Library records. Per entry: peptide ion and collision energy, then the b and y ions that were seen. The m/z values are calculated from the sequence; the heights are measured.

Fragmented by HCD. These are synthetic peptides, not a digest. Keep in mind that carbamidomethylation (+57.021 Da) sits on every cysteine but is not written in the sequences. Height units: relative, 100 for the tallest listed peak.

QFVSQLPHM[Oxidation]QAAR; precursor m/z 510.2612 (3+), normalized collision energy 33
175.119 28 y1
246.156 4 y2
276.134 9 b2
296.647 2 y5²⁺
317.193 7 y3
365.177 33 y6²⁺
375.203 5 b3
413.703 91 y7²⁺
445.252 16 y4
469.248 2 b8²⁺
470.245 19 y8²⁺
534.274 3 y9²⁺
577.790 38 y10²⁺
592.287 23 y5
627.325 12 y11²⁺
729.346 10 y6
826.399 100 y7
939.483 12 y8
1154.573 3 y10

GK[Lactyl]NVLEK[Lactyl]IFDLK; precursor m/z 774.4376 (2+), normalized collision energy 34
147.113 43 y1
258.145 100 b2
260.197 45 y2
372.188 71 b3
375.224 24 y3
471.256 24 b4
522.292 45 y4
539.313 11 y8²⁺
584.340 5 b5
635.376 32 y5
701.385 22 b11²⁺
835.492 33 y6
964.535 45 y7
1077.619 72 y8
1176.688 20 y9
1290.730 25 y10

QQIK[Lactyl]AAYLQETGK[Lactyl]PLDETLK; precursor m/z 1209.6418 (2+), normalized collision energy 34
147.113 7 y1
257.124 30 b2
260.197 5 y2
361.245 11 y3
370.208 20 b3
490.287 11 y4
605.314 11 y5
641.362 5 b5
712.399 6 b6
815.451 100 y7
875.462 6 b7
1015.567 5 y8
1072.589 16 y9
1173.636 17 y10
1302.679 9 y11
1430.737 13 y12
1543.821 16 y13
1706.885 12 y14
1777.922 7 y15
1848.959 7 y16

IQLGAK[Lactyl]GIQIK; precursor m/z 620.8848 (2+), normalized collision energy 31
147.113 21 y1
242.150 100 b2
260.197 9 y2
342.208 1 b6²⁺
355.234 11 b3
379.742 2 y6²⁺
388.255 13 y3
412.255 8 b4
427.261 1 b8²⁺
443.771 2 y8²⁺
483.293 1 b5
501.340 6 y4
558.361 25 y5
564.343 1 y10²⁺
683.409 1 b6
740.430 10 b7
758.477 18 y6
829.514 9 y7
853.514 7 b8
886.536 57 y8
981.573 3 b9
999.620 73 y9
1127.678 2 y10

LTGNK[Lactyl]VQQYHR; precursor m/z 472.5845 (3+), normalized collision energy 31
156.593 1 y2²⁺
175.119 100 y1
215.139 20 b2
293.663 2 b5²⁺
312.178 19 y2
366.183 4 y5²⁺
386.203 2 b4
415.717 22 y6²⁺
471.256 5 b8²⁺
475.241 17 y3
515.775 14 y7²⁺
572.797 6 y8²⁺
586.320 9 b5
601.307 43 y9²⁺
603.300 27 y4
651.831 30 y10²⁺
685.388 2 b6
731.358 43 y5
830.427 24 y6
1030.543 2 y7
1144.586 1 y8
1201.607 1 y9

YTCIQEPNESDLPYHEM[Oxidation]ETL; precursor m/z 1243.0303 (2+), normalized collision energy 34
775.329 58 y6
1035.445 100 y8
1690.726 62 y14

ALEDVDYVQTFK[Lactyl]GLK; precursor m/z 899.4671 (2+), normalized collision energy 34
147.113 34 y1
185.128 100 b2
260.197 14 y2
314.171 17 b3
317.218 35 y3
429.198 45 b4
517.334 59 y4
528.266 7 b5
664.403 44 y5
765.451 57 y6
806.357 10 b7
893.509 59 y7
992.578 64 y8
1155.641 46 y9
1270.668 85 y10
1369.736 19 y11
1484.763 21 y12
1613.806 9 y13

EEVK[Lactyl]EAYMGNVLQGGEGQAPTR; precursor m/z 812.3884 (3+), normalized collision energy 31
175.119 11 y1
259.092 13 b2
358.161 11 b3
373.219 27 y3
408.204 1 y8²⁺
436.715 1 y9²⁺
444.257 20 y4
500.744 2 y10²⁺
526.734 4 b8²⁺
557.286 3 y11²⁺
558.277 6 b4
572.315 9 y5
606.820 1 y12²⁺
629.337 43 y6
661.800 3 b11²⁺
663.842 1 y13²⁺
687.320 3 b5
692.352 1 y14²⁺
718.342 2 b12²⁺
758.357 30 b6
815.401 21 y8
839.393 3 b15²⁺
872.422 100 y9
921.420 19 b7
996.454 1 b18²⁺
1000.481 66 y10
1031.973 1 b19²⁺
1052.460 5 b8
1109.482 8 b9
1113.565 36 y11
1212.633 3 y12
1223.525 9 b10
1322.593 4 b11
1326.676 1 y13
1383.698 1 y14